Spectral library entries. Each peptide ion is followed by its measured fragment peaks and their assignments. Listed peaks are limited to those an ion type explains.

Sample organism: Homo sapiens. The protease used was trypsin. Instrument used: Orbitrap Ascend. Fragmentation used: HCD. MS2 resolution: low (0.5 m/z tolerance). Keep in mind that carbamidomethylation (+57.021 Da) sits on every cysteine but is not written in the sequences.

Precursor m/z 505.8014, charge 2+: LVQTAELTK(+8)
* 137.13 = 15 = y1-H2O
* 155.11 = 16 = y1
* 185.09 = 98 = a2
* 213.14 = 30 = b2
* 256.17 = 19 = y2
* 369.29 = 21 = y3
* 498.28 = 28 = y4
* 569.35 = 30 = y5
* 670.46 = 63 = y6
* 781.47 = 64 = y7-NH3
* 798.51 = 100 = y7
* 897.62 = 22 = y8
Estimated probability: 99%

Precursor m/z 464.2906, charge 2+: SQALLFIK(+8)
* 120.10 = 87 = Imm-F
* 137.13 = 30 = y1-H2O
* 155.07 = 37 = y1
* 199.09 = 19 = b2-NH3
* 216.13 = 44 = b2
* 268.19 = 37 = y2
* 270.12 = 17 = b3-NH3
* 287.11 = 18 = b3
* 415.25 = 39 = y3
* 528.38 = 29 = y4
* 641.46 = 25 = y5
* 660.38 = 27 = b6
* 712.46 = 100 = y6
* 773.39 = 27 = b7
* 823.51 = 28 = y7-NH3
Estimated probability: 99%

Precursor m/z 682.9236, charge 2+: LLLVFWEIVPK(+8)
* 159.09 = 45 = Imm-W
* 199.08 = 100 = a2
* 227.21 = 86 = b2
* 252.13 = 42 = y2
* 340.22 = 31 = b3
* 351.30 = 25 = y3
* 576.28 = 22 = y5-NH3
* 779.49 = 24 = y6
* 926.60 = 64 = y7
* 1025.61 = 35 = y8
* 1138.68 = 37 = y9
Estimated probability: 99%

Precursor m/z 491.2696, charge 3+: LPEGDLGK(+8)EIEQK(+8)
* 137.12 = 42 = y1-H2O
* 155.13 = 14 = y1
* 183.06 = 10 = a2
* 199.08 = 26 = b4(2+)
* 265.18 = 12 = y2-H2O
* 266.13 = 27 = y2-NH3
* 283.14 = 13 = y2
* 394.18 = 19 = y3-H2O
* 412.15 = 9 = y3
* 424.20 = 8 = y7(2+)
* 453.55 = 97 = y12(3+)
* 474.13 = 9 = b9(2+)
* 480.81 = 36 = y8(2+)
* 512.25 = 8 = b5
* 525.35 = 18 = y4
* 566.78 = 27 = y10(2+)
* 631.37 = 46 = y11(2+)
* 636.32 = 11 = y5-H2O
* 654.38 = 27 = y5
* 670.97 = 15 = y12-H2O(2+)
* 679.88 = 100 = y12(2+)
* 847.54 = 31 = y7
* 960.54 = 15 = y8
* 961.49 = 7 = y8+i
* 1132.53 = 18 = y10
* 1261.68 = 8 = y11
Estimated probability: 99%

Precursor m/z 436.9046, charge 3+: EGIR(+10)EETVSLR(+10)
* 167.10 = 13 = y1-H2O
* 185.11 = 32 = y1
* 280.19 = 6 = y2-H2O
* 298.19 = 13 = y2
* 367.22 = 10 = y3-H2O
* 385.19 = 100 = y3
* 386.28 = 10 = y3+i
* 448.23 = 29 = b4-H2O
* 484.30 = 44 = y4
* 505.26 = 13 = y8(2+)
* 561.79 = 9 = y9(2+)
* 567.38 = 6 = y5-H2O
* 585.36 = 26 = y5
* 590.36 = 16 = y10(2+)
* 706.35 = 36 = b6-H2O
* 707.45 = 6 = b6-H2O+i
* 724.33 = 5 = b6
Estimated probability: 99%

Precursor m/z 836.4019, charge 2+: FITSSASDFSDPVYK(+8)
* 233.12 = 72 = a2
* 261.13 = 31 = b2
* 318.14 = 25 = y2
* 514.36 = 100 = y4
* 716.31 = 19 = y6
* 827.41 = 28 = prec-H2O(2+)
* 863.48 = 21 = y7
* 978.62 = 14 = y8
* 1065.51 = 37 = y9
* 1136.53 = 22 = y10
* 1223.62 = 25 = y11
* 1310.55 = 28 = y12
* 1393.62 = 12 = y13-H2O
* 1411.70 = 49 = y13
Estimated probability: 99%